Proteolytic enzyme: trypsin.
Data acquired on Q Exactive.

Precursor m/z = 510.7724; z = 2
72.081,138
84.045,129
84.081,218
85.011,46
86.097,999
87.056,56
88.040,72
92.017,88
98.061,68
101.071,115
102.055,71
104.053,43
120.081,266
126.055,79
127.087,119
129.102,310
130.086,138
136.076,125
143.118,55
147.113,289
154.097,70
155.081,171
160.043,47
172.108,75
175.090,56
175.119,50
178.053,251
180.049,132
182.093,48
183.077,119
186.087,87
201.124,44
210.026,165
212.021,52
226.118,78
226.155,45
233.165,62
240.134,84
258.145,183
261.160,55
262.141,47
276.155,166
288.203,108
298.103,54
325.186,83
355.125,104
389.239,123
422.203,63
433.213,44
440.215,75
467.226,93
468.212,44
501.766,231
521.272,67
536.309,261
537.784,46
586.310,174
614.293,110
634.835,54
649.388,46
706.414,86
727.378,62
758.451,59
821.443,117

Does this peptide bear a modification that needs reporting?
Modifications to report: none.

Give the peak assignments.
84.045 is Imm-E-H2O, 84.081 is Imm-K-NH3, 86.097 is Imm-L/I, 88.040 is Imm-D, 101.071 is a1, 102.055 is Imm-E, 120.081 is Imm-F, 129.102 is y1-H2O, 130.086 is y1-NH3, 147.113 is y1, 172.108 is a2, 182.093 is b2-H2O, 183.077 is b2-NH3, 233.165 is IF-CO internal, 258.145 is y2-H2O, 261.160 is IF internal, 276.155 is y2, 298.103 is b3-NH3, 355.125 is b4-NH3, 389.239 is y3, 467.226 is b5-H2O, 468.212 is b5-NH3, 501.766 is parent-H2O²⁺, 536.309 is y4, 614.293 is b6-H2O, 649.388 is y5, 706.414 is y6, 727.378 is b7-H2O, 821.443 is y7

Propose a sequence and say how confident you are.
  QADGIFLEK: 0.99